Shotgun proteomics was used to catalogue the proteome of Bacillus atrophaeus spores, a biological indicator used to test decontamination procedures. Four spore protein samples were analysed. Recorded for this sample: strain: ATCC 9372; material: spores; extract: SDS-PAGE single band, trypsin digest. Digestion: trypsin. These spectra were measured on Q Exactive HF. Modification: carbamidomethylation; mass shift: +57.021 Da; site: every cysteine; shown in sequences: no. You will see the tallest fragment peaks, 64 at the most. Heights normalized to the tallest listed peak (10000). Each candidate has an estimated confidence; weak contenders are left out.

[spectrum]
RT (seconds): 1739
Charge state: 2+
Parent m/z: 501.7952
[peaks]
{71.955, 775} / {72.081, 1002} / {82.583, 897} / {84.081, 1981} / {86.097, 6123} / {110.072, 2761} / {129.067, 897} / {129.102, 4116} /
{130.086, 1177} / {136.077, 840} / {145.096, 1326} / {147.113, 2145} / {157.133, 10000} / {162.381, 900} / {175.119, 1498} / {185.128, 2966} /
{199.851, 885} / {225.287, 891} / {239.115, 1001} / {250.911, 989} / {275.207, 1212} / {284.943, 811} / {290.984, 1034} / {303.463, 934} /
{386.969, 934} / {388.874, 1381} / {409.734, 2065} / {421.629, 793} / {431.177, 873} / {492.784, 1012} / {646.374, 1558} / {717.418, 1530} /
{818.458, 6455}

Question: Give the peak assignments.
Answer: 147.113 y1, 275.207 y2, 646.374 y5, 717.418 y6, 818.458 y7, 409.734 y7^2, 185.128 b2, 129.102 y1-H2O, 130.086 y1-NH3, 157.133 a2, 492.784 parent-H2O^2, 431.177 int. TAEE, 84.081 Imm-K-NH3, 86.097 Imm-L/I

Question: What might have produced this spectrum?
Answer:
* AITAEELKK (99%)

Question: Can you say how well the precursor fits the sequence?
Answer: We calculate m/z 501.7951, so the error is +0.1 ppm.

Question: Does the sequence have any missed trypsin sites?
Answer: 1 missed: after K8.

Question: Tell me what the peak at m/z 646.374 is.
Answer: The peak at m/z 646.374 belongs to y5, i.e. the last 5 residues (EELKK), charge 1+.